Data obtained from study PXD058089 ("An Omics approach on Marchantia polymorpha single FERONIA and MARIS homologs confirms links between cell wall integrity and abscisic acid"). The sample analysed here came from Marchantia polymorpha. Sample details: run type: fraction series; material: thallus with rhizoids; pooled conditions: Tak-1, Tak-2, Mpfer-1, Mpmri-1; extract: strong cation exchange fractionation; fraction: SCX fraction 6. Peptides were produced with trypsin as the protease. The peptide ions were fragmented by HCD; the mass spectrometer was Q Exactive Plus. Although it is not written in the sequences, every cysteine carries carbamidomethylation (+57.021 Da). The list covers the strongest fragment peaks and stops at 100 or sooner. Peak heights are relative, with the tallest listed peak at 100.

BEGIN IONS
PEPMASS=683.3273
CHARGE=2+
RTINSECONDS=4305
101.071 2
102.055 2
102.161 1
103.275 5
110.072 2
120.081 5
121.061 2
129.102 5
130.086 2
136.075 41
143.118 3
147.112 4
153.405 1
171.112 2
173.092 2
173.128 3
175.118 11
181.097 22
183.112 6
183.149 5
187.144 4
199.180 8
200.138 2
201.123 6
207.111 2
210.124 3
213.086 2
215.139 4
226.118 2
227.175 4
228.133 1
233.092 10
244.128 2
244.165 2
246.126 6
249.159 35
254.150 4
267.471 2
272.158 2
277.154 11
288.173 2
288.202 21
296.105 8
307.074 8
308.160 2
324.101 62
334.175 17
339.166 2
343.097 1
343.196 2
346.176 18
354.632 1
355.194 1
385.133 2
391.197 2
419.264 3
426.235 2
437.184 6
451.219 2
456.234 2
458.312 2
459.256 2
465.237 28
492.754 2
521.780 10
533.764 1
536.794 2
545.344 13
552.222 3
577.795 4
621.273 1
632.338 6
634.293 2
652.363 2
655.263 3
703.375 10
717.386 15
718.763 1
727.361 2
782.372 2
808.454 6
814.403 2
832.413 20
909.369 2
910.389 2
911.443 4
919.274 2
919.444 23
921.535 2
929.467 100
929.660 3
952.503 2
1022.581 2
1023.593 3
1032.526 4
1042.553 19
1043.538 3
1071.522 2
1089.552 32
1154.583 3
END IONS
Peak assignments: {"Imm-Y": 136.075, "int(GI-28)": 143.118, "int(GI)": 171.112, "y1": 175.118, "int(II-28)": 199.180, "int(PN[Deamidated])": 213.086, "int(II)": 227.175, "y2": 288.202, "a2": 296.105, "b2": 324.101, "int(PN[Deamidated]GD)": 385.133, "b3": 437.184, "y9-18^2": 456.234, "y4": 458.312, "y9^2": 465.237, "y10^2": 521.780, "y5": 545.344, "y7": 717.386, "y8-18": 814.403, "y8": 832.413, "y9": 929.467, "y10": 1042.553}
Proposed peptide: YCLPN[Deamidated]GDSGIIR - very high, 99%
Modifications: deamidation on N5 | Chemical formula: C58H92N16O20S | Bonds covered: 8 of 11 | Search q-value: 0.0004 | Observed mass: 1364.640 Da